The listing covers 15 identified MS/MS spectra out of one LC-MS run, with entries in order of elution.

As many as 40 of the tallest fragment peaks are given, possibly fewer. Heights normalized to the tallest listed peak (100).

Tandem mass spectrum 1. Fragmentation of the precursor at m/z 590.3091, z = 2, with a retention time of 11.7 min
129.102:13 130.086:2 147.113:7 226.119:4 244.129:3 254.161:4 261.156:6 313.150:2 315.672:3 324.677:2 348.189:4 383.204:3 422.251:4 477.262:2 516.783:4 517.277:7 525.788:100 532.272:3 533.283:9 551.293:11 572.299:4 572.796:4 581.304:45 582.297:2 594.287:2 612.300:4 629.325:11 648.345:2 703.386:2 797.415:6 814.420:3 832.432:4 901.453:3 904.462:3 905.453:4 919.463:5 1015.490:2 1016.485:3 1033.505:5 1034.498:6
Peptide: EPRPAPPSSNK (confidence 99%)
Mass error: -0.6 ppm
Observed mass: 1178.604 Da
Peak assignments: y1-H2O (129.10), y1-NH3 (130.09), y1 (147.11), y2-NH3 (244.13), PR internal (254.16), y2 (261.16), b6-H2O++ (315.67), b6++ (324.68), y3 (348.19), b3 (383.20), PRPA internal (422.25), y9++ (477.26), y10-H2O++ (516.78), y10-NH3++ (517.28), y10++ (525.79), y5 (532.27), b5-H2O (533.28), b5 (551.29), p-H2O++ (581.30), y6-NH3 (612.30), y6 (629.33), b6 (648.35), y8 (797.42), b8-H2O (814.42), b8 (832.43), b9-H2O (901.45), b9 (919.46), b10-H2O (1015.49), b10-NH3 (1016.49), b10 (1033.51)

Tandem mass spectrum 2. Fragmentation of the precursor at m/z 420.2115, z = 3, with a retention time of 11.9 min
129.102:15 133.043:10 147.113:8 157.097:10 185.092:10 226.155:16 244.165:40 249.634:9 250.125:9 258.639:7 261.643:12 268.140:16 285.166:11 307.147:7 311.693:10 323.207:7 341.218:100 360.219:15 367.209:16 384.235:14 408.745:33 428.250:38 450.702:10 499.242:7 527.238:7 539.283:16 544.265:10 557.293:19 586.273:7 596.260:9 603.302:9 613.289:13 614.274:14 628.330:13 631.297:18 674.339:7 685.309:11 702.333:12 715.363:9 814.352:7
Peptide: QRVC(+57.02)SAESPPK (confidence 99%)
Mass error: -0.7 ppm
Observed mass: 1257.613 Da
Peak assignments: y1-H2O (129.10), immonium C(cam) (133.04), y1 (147.11), SP-CO internal (157.10), SP internal (185.09), y2-H2O (226.16), y2 (244.17), b2-NH3 (268.14), b2 (285.17), b5-H2O++ (307.15), y3-H2O (323.21), y3 (341.22), b3-NH3 (367.21), b3 (384.24), y4 (428.25), b8-H2O++ (450.70), b4-NH3 (527.24), y5-H2O (539.28), b4 (544.27), y5 (557.29), a5 (603.30), b5-H2O (613.29), b5-NH3 (614.27), y6 (628.33), b5 (631.30), a6 (674.34), b6-NH3 (685.31), b6 (702.33), y7 (715.36), b7-NH3 (814.35)

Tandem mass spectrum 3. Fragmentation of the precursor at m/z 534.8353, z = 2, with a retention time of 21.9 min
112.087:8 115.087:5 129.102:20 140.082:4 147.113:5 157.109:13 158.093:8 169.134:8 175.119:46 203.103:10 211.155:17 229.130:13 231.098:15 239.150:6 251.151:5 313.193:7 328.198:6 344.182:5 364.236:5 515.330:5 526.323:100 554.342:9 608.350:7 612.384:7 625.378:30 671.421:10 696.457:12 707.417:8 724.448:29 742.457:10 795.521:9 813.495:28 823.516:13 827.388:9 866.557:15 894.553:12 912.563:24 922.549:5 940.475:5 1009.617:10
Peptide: RVAAGVAVVAR (confidence 99%)
Mass error: -0.3 ppm
Observed mass: 1067.656 Da
Peak assignments: immonium R-NH3 (112.09), y1-H2O (157.11), y1-NH3 (158.09), y1 (175.12), y2-NH3 (229.13), b2-NH3 (239.15), b7++ (313.19), y3-NH3 (328.20), y5 (515.33), p-NH3++ (526.32), b6 (554.34), b7-NH3 (608.35), b7 (625.38), y7 (671.42), a8 (696.46), b8-NH3 (707.42), b8 (724.45), y8 (742.46), a9 (795.52), y9 (813.50), b9 (823.52), a10 (866.56), b10 (894.55), y10 (912.56)

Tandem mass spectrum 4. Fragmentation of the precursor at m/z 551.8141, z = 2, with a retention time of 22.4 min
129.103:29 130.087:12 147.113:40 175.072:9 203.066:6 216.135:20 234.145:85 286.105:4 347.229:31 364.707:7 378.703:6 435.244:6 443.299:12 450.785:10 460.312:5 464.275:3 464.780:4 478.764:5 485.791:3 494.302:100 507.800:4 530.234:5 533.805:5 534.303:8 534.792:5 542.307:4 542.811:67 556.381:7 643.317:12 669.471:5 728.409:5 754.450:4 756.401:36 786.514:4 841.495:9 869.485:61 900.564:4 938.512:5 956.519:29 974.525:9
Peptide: DSNGRIILSK (confidence 99%)
Mass error: -0.5 ppm
Observed mass: 1101.614 Da
Peak assignments: y1-H2O (129.10), y1-NH3 (130.09), y1 (147.11), a2 (175.07), b2 (203.07), y2-H2O (216.14), y2 (234.15), y3 (347.23), b7++ (378.70), b8++ (435.24), y8++ (450.79), y4 (460.31), b9++ (478.76), y9-NH3++ (485.79), y9++ (494.30), b5 (530.23), p-H2O++ (542.81), b6 (643.32), a7 (728.41), b7 (756.40), y7 (786.51), a8 (841.50), b8 (869.49), y8 (900.56), b9-H2O (938.51), b9 (956.52)

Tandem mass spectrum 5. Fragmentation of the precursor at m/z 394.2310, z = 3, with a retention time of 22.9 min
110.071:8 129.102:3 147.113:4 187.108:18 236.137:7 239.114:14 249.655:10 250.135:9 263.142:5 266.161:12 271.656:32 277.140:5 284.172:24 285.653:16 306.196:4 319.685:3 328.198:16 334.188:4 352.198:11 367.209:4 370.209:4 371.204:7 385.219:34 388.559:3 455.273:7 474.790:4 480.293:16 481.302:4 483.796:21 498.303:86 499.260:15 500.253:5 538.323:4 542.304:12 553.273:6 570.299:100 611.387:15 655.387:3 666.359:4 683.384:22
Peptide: DVRQAILTHK (confidence 99%)
Mass error: -1.0 ppm
Observed mass: 1179.671 Da
Peak assignments: immonium H (110.07), y1-H2O (129.10), y1 (147.11), a2 (187.11), TH internal (239.11), y4++ (249.66), b4++ (250.14), y2-H2O (266.16), b5-NH3++ (277.14), y2 (284.17), b5++ (285.65), y5++ (306.20), LTH-H2O internal (334.19), LTH internal (352.20), y3-H2O (367.21), b3 (371.20), y3 (385.22), p-NH3+++ (388.56), VRQA internal (455.27), y8-H2O++ (474.79), y4-H2O (480.29), y8++ (483.80), y4 (498.30), b4 (499.26), a5 (542.30), b5-NH3 (553.27), b5 (570.30), y5 (611.39), a6 (655.39), b6-NH3 (666.36), b6 (683.38)

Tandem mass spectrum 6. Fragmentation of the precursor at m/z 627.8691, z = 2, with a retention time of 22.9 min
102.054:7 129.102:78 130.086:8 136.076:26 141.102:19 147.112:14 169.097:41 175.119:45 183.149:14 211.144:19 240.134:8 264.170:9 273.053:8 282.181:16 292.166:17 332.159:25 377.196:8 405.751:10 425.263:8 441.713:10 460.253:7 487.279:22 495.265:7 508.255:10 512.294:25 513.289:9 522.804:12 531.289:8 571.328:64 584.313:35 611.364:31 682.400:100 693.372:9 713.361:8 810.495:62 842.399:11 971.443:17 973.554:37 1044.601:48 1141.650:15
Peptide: IPAYKAVSHLR (confidence 99%)
Mass error: -0.6 ppm
Observed mass: 1253.724 Da
Peak assignments: immonium Y (136.08), PA-CO internal (141.10), PA internal (169.10), y1 (175.12), a2 (183.15), b2 (211.14), b3-H2O (264.17), b3 (282.18), YK internal (292.17), PAY internal (332.16), y7++ (405.75), y3 (425.26), PAYK internal (460.25), y8++ (487.28), y4-NH3 (495.27), y4 (512.29), y9++ (522.80), y10++ (571.33), y5 (611.36), y6 (682.40), y7 (810.50), y8 (973.55), y9 (1044.60), y10 (1141.65)

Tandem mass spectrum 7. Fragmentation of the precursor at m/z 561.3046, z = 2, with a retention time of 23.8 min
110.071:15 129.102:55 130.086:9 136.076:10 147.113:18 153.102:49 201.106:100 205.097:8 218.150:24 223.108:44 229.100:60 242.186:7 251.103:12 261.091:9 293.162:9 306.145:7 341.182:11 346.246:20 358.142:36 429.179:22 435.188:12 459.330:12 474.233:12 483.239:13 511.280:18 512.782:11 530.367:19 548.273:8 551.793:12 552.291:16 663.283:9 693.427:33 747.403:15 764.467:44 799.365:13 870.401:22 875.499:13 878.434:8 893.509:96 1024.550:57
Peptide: PMEAYALKAK (confidence 99%)
Mass error: -0.4 ppm
Observed mass: 1120.595 Da
Peak assignments: y1-H2O (129.10), y1-NH3 (130.09), immonium Y (136.08), y1 (147.11), a2 (201.11), y2 (218.15), b2 (229.10), LK internal (242.19), ME internal (261.09), AYA internal (306.15), y3 (346.25), b3 (358.14), b4 (429.18), EAYA internal (435.19), y4 (459.33), y9++ (512.78), y5 (530.37), b6 (663.28), y6 (693.43), y7 (764.47), y8-H2O (875.50), y8 (893.51), y9 (1024.55)

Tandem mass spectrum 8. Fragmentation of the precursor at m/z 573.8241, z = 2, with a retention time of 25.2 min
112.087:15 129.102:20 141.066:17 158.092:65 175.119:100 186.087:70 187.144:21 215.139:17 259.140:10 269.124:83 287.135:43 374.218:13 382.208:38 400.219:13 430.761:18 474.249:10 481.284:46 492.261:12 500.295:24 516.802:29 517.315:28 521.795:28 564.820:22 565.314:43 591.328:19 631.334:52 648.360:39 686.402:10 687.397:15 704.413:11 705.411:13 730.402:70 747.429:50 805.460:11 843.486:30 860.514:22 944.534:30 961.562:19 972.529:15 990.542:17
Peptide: NATIVMSVRR (confidence 99%)
Mass error: -0.2 ppm
Observed mass: 1145.634 Da
Peak assignments: immonium R-NH3 (112.09), a2 (158.09), y1 (175.12), b2 (186.09), TI-CO internal (187.14), TI internal (215.14), a3 (259.14), b3-H2O (269.12), b3 (287.14), y6++ (374.22), b4-H2O (382.21), b4 (400.22), y7++ (430.76), MSVR internal (474.25), y8++ (481.28), y4-NH3 (500.30), y9++ (516.80), y4 (517.32), p-H2O++ (564.82), p-NH3++ (565.31), y5-NH3 (631.33), y5 (648.36), y6-NH3 (730.40), y6 (747.43), y7-NH3 (843.49), y7 (860.51), y8-NH3 (944.53), y8 (961.56), b9 (972.53)

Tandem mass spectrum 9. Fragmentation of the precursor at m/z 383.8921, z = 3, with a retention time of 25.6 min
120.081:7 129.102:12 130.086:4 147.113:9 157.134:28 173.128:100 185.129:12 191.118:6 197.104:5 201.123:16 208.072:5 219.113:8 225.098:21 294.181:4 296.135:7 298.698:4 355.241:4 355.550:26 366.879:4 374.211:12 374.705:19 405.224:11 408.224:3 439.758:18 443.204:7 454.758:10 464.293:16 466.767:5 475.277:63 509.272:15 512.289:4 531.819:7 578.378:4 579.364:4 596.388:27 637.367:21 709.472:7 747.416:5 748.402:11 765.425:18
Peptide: SLALQKTNFK (confidence 99%)
Mass error: -0.8 ppm
Observed mass: 1148.654 Da
Peak assignments: immonium F (120.08), y1-H2O (129.10), y1-NH3 (130.09), y1 (147.11), LA-CO internal (157.13), a2 (173.13), LA internal (185.13), b2 (201.12), y2 (294.18), y6-H2O++ (374.21), y6-NH3++ (374.71), y3 (408.22), y7++ (439.76), y8-NH3++ (466.77), y8++ (475.28), y4 (509.27), y9++ (531.82), y5 (637.37), y6-H2O (747.42), y6-NH3 (748.40), y6 (765.43)

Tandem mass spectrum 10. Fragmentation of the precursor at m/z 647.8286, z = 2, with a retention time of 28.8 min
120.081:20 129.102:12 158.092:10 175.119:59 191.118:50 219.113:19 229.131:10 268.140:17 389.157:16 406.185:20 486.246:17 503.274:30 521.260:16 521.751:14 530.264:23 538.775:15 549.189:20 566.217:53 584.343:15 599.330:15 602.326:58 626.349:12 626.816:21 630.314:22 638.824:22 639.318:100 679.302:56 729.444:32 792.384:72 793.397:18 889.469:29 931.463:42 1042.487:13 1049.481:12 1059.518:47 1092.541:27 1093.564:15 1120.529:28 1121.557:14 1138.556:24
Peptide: AFQRLLC(+57.02)C(+57.02)AR (confidence 99%)
Mass error: -0.6 ppm
Observed mass: 1293.643 Da
Peak assignments: immonium F (120.08), y1-NH3 (158.09), y1 (175.12), a2 (191.12), b2 (219.11), y2-NH3 (229.13), y3-NH3 (389.16), y3 (406.19), b4-NH3 (486.25), b4 (503.27), y8-NH3++ (530.26), y8++ (538.78), y4-NH3 (549.19), y4 (566.22), b5-NH3 (599.33), p-H2O++ (638.82), p-NH3++ (639.32), y5 (679.30), b6 (729.44), y6 (792.38), b7 (889.47), y7-NH3 (931.46), y8-NH3 (1059.52), a9 (1092.54), b9 (1120.53)

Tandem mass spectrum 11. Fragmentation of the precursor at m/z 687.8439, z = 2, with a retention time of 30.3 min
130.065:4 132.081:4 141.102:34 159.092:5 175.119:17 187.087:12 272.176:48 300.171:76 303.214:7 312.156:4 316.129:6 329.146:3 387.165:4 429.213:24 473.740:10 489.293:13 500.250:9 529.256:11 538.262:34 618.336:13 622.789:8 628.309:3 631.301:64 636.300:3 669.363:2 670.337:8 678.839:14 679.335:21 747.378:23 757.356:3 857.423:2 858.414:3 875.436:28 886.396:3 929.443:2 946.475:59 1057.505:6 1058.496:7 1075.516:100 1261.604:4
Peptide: LWEAQEEWKR (confidence 99%)
Mass error: +0.3 ppm
Observed mass: 1373.673 Da
Peak assignments: immonium W (159.09), y1 (175.12), a2 (272.18), b2 (300.17), y2 (303.21), WE internal (316.13), EAQ internal (329.15), WEA internal (387.17), b3 (429.21), y7++ (473.74), y3 (489.29), b4 (500.25), y8-H2O++ (529.26), y8++ (538.26), y4 (618.34), y9-NH3++ (622.79), b5 (628.31), y9++ (631.30), p-H2O++ (678.84), p-NH3++ (679.34), y5 (747.38), b6 (757.36), y6-H2O (857.42), y6-NH3 (858.41), y6 (875.44), b7 (886.40), y7-NH3 (929.44), y7 (946.48), y8-H2O (1057.51), y8-NH3 (1058.50), y8 (1075.52), y9 (1261.60)

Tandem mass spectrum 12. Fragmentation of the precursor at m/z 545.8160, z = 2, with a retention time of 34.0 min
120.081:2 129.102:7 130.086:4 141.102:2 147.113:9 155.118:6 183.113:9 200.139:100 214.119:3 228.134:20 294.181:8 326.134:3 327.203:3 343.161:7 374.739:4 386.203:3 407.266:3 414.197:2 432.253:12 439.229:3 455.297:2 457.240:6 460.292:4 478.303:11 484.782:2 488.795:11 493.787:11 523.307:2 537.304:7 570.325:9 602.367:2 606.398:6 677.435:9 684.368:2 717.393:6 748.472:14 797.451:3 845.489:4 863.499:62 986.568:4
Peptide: NIDAAKALFK (confidence 99%)
Mass error: -0.7 ppm
Observed mass: 1089.617 Da
Peak assignments: immonium F (120.08), y1-H2O (129.10), y1-NH3 (130.09), y1 (147.11), a2 (200.14), b2 (228.13), y2 (294.18), b3-NH3 (326.13), b3 (343.16), y7++ (374.74), a4 (386.20), y3 (407.27), b4 (414.20), y8++ (432.25), y4-H2O (460.29), y4 (478.30), y9++ (488.80), p-NH3++ (537.30), y5 (606.40), y6 (677.44), b7 (684.37), y7 (748.47), b8 (797.45), y8-H2O (845.49), y8 (863.50)

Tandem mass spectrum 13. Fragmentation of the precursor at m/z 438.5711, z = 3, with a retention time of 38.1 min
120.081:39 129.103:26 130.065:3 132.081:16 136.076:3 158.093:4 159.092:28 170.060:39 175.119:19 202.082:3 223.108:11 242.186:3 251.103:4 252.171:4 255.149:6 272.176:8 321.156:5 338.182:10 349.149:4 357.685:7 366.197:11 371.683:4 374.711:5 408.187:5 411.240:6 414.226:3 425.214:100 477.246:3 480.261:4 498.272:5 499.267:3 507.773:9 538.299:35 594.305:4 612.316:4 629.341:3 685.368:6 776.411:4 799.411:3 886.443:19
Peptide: WLKSNFLSYR (confidence 99%)
Mass error: -1.0 ppm
Observed mass: 1312.691 Da
Peak assignments: immonium F (120.08), immonium Y (136.08), y1-NH3 (158.09), immonium W (159.09), y1 (175.12), SN internal (202.08), SY-CO internal (223.11), LK internal (242.19), SY internal (251.10), a2 (272.18), y2-NH3 (321.16), y2 (338.18), SNF internal (349.15), y3-NH3 (408.19), b3-NH3 (411.24), y3 (425.21), KSNF internal (477.25), b4-NH3 (498.27), y8++ (507.77), y4 (538.30), b5-NH3 (612.32), b5 (629.34), y5 (685.37), b6 (776.41), y6 (799.41), y7 (886.44)

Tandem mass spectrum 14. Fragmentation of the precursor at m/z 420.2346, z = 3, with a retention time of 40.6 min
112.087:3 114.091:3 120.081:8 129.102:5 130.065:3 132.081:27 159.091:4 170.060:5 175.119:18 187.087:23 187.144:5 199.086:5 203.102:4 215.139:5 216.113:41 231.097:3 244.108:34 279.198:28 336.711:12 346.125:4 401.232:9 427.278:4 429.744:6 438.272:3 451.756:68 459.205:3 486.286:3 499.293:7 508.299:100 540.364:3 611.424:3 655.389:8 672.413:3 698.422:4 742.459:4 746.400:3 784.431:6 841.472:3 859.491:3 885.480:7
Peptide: GWITEDLIRR (confidence 99%)
Mass error: -0.8 ppm
Observed mass: 1257.682 Da
Peak assignments: immonium R-NH3 (112.09), immonium W (159.09), y1 (175.12), IT-CO internal (187.14), TE-CO internal (203.10), IT internal (215.14), a2 (216.11), TE internal (231.10), b2 (244.11), y4++ (279.20), y5++ (336.71), TED internal (346.13), y6++ (401.23), y3-NH3 (427.28), y7++ (451.76), ITED internal (459.21), y8-H2O++ (499.29), y8++ (508.30), y4-NH3 (540.36), y5-NH3 (655.39), y5 (672.41), y6-NH3 (784.43), y7-NH3 (885.48)

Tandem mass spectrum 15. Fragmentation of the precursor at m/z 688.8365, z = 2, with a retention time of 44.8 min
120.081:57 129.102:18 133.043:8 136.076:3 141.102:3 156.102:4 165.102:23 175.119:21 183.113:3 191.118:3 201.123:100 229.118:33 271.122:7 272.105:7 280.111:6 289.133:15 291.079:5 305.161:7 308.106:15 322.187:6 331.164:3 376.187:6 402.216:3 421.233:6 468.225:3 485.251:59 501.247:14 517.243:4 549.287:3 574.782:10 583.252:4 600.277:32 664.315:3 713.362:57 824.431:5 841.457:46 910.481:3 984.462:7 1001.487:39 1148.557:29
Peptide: DIFC(+57.02)KLDYFR (confidence 99%)
Mass error: -0.7 ppm
Observed mass: 1375.658 Da
Peak assignments: immonium F (120.08), immonium C(cam) (133.04), immonium Y (136.08), y1 (175.12), a2 (201.12), b2 (229.12), FC(+57.02)-CO internal (280.11), C(+57.02)K internal (289.13), y2-NH3 (305.16), FC(+57.02) internal (308.11), y2 (322.19), b3 (376.19), C(+57.02)KL internal (402.22), y6++ (421.23), y3-NH3 (468.23), y3 (485.25), y7++ (501.25), C(+57.02)KLD internal (517.24), IFC(+57.02)K internal (549.29), y8++ (574.78), y4-NH3 (583.25), y4 (600.28), b5 (664.32), y5 (713.36), y6-NH3 (824.43), y6 (841.46), y7-NH3 (984.46), y7 (1001.49), y8 (1148.56)

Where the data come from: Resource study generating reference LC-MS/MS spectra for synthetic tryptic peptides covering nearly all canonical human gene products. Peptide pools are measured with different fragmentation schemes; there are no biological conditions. Sample conditions: run type: standard. Note that fragmentation was by HCD. Source: synthetic peptides.